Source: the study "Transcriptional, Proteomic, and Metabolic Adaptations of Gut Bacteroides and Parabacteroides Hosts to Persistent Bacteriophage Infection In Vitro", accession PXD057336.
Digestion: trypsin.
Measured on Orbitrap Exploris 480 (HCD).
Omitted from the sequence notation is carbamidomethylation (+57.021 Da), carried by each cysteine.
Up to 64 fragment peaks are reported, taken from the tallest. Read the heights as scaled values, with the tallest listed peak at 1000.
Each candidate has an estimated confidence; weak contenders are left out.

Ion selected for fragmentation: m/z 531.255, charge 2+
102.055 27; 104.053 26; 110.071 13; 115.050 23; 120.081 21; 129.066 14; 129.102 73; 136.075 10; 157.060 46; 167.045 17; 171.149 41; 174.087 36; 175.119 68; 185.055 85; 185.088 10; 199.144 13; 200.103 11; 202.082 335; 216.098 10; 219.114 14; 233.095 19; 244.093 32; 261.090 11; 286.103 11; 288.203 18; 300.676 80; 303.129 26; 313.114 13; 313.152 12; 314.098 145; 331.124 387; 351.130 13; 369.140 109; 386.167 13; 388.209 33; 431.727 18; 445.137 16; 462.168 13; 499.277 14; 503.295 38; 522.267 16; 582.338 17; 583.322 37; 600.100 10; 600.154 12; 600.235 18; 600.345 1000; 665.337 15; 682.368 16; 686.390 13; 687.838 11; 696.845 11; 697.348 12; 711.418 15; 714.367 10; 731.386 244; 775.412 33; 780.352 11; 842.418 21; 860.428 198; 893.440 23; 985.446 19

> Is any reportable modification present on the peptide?
No, nothing to report.

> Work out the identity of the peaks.
600.35 [y5] | 331.12 [b3] | 202.08 [b2] | 731.39 [y6] | 860.43 [y7] | 314.10 [b3-NH3] | 185.06 [b2-NH3] | 300.68 [y5++] | 175.12 [y1] | 503.30 [y4] | 583.32 [y5-NH3] | 174.09 [a2] | 244.09 [internal NE] | 102.06 [imm(E)] | 303.13 [a3] | 104.05 [imm(M)] | 842.42 [y7-H2O] | 233.10 [internal EM-CO] | 288.20 [y2] | 582.34 [y5-H2O] | 445.14 [b4-NH3] | 462.17 [b4] | 313.11 [b3-H2O] | 313.15 [internal PSQ] | 261.09 [internal EM] | 216.10 [internal SQ]

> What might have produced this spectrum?
SNEMPSQLR
Probability: 99%